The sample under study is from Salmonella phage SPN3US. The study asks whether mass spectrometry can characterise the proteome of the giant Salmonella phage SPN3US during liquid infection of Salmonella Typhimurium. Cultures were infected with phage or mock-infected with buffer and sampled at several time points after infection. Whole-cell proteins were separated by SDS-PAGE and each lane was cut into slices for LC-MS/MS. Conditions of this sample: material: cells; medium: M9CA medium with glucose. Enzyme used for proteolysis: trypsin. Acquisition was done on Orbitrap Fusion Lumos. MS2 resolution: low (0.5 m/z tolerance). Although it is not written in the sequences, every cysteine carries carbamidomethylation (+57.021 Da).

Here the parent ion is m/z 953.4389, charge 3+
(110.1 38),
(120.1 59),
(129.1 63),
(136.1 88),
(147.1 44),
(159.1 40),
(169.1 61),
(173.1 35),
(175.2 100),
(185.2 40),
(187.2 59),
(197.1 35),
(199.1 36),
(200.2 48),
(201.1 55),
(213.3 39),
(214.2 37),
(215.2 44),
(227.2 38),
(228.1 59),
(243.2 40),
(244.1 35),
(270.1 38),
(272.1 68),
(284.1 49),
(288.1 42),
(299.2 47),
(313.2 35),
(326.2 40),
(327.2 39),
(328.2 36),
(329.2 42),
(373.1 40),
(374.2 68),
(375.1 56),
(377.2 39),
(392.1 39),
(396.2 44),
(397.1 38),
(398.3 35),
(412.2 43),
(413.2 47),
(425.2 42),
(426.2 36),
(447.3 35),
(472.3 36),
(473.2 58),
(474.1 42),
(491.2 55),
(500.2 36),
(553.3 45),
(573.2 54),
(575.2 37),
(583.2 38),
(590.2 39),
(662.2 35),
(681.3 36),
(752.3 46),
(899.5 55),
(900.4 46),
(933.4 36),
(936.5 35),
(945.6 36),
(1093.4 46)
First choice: GDVYTGLQAETFNDADFDFAQQHLR
ID confidence: 90%
Other contenders: none close
PTMs: none; Calculated monoisotopic mass: 2857.2944 Da; Precursor mass error: +0.2 ppm; Matched intensity: 24%; Bonds covered: 9 of 24; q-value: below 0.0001; Neutral mass: 2857.295 Da
Fragment annotation:
(110.1 38) "immonium H",
(120.1 59) "immonium F",
(129.1 63) "?",
(136.1 88) "immonium Y",
(147.1 44) "?",
(159.1 40) "?",
(169.1 61) "?",
(173.1 35) "b2",
(175.2 100) "y1",
(185.2 40) "?",
(187.2 59) "?",
(197.1 35) "?",
(199.1 36) "?",
(200.2 48) "?",
(201.1 55) "?",
(213.3 39) "?",
(214.2 37) "?",
(215.2 44) "?",
(227.2 38) "?",
(228.1 59) "?",
(243.2 40) "?",
(244.1 35) "?",
(270.1 38) "?",
(272.1 68) "b3",
(284.1 49) "?",
(288.1 42) "y2",
(299.2 47) "?",
(313.2 35) "?",
(326.2 40) "?",
(327.2 39) "?",
(328.2 36) "?",
(329.2 42) "?",
(373.1 40) "?",
(374.2 68) "?",
(375.1 56) "?",
(377.2 39) "?",
(392.1 39) "?",
(396.2 44) "?",
(397.1 38) "?",
(398.3 35) "?",
(412.2 43) "?",
(413.2 47) "?",
(425.2 42) "y3",
(426.2 36) "?",
(447.3 35) "?",
(472.3 36) "?",
(473.2 58) "?",
(474.1 42) "?",
(491.2 55) "?",
(500.2 36) "?",
(553.3 45) "y4",
(573.2 54) "?",
(575.2 37) "b6-H2O or y14(3+)",
(583.2 38) "?",
(590.2 39) "?",
(662.2 35) "?",
(681.3 36) "y5",
(752.3 46) "y6",
(899.5 55) "y7",
(900.4 46) "?",
(933.4 36) "?",
(936.5 35) "?",
(945.6 36) "?",
(1093.4 46) "?"